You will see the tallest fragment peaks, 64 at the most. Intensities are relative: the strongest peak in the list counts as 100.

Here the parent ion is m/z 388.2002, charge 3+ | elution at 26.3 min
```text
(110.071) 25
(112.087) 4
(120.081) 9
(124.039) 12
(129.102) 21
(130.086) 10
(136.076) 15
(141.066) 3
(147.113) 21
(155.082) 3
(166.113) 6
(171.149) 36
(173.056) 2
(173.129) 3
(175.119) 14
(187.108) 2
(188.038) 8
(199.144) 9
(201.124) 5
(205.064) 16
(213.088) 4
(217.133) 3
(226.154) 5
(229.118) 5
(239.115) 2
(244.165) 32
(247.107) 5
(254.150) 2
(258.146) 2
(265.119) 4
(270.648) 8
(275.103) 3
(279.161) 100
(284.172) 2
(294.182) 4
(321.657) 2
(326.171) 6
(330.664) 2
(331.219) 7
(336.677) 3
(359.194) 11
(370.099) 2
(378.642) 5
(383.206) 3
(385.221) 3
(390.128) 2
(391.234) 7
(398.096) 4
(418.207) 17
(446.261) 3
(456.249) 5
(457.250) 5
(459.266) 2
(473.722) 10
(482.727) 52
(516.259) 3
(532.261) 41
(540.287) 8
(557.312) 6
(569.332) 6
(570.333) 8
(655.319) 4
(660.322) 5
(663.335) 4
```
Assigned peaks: 175.12 [y1], 331.22 [y2], 166.11 [y2^2], 557.31 [y4], 279.16 [y4^2], 336.68 [y5^2], 418.21 [y6^2], 482.73 [y7^2], 532.26 [y8^2], 199.14 [b2], 540.29 [y4-NH3], 270.65 [y4-NH3^2], 655.32 [y5-NH3], 473.72 [y7-H2O^2], 171.15 [a2], 201.12 [int. VE-CO], 213.09 [int. DP], 229.12 [int. VE], 383.21 [int. PER], 112.09 [imm R-NH3], 136.08 [imm Y]
Best match: VVEYDPERR
Reliability: 99%
Runners-up: none in contention
Bonds covered: 7 of 8
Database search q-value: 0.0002
From protein: H/ACA ribonucleoprotein complex subunit DKC1 (Dkc1, P40615)
Protein positions: 205-213
Precursor neutral mass: 1161.579 Da
Residues the ladder does not order: P6-E7

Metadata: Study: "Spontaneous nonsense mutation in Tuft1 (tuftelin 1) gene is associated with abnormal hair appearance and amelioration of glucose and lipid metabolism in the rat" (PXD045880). Species sampled: Rattus norvegicus. The proteins were cleaved with trypsin. The peptide ions were fragmented by HCD; the mass spectrometer was Orbitrap Exploris 480.